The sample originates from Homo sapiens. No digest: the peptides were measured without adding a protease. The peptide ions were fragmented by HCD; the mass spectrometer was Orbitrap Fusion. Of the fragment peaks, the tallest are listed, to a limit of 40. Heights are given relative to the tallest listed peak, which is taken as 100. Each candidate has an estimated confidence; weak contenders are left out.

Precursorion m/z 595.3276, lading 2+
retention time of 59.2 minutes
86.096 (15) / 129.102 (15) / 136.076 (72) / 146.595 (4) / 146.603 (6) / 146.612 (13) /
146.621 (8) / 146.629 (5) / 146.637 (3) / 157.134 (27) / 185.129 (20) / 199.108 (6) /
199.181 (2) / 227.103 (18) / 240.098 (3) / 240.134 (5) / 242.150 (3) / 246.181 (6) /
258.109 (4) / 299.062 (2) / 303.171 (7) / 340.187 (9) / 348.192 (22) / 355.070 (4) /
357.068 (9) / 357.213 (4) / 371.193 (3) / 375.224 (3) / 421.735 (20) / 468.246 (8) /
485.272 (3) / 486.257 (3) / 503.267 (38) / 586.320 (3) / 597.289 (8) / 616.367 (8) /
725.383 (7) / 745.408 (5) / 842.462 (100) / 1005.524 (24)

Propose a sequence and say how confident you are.
ALYPEIQEKV [0.99]

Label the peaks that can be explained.
immonium L/I 86.096 | immonium Y 136.076 | a2 157.134 | b2 185.129 | internal PE-CO 199.108 | internal PE 227.103 | internal QE-H2O 240.098 | internal IQ 242.150 | y2 246.181 | internal QE 258.109 | internal PEI 340.187 | b3 348.192 | y3-H2O 357.213 | internal EIQ 371.193 | y3 375.224 | y7++ 421.735 | internal PEIQ 468.246 | y4-H2O 485.272 | y4-NH3 486.257 | y8++ 503.267 | precursor-H2O++ 586.320 | internal PEIQE 597.289 | y5 616.367 | internal PEIQEK 725.383 | y6 745.408 | y7 842.462 | y8 1005.524

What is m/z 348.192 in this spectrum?
The ion b3 accounts for m/z 348.192: the first 3 residues (ALY), charge 1+.

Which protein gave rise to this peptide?
Cytochrome P450 2J2 (CYP2J2, P51589), residues 328 to 337.

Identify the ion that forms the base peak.
The identity of the m/z 842.462 peak is y7: the last 7 residues (PEIQEKV), charge 1+.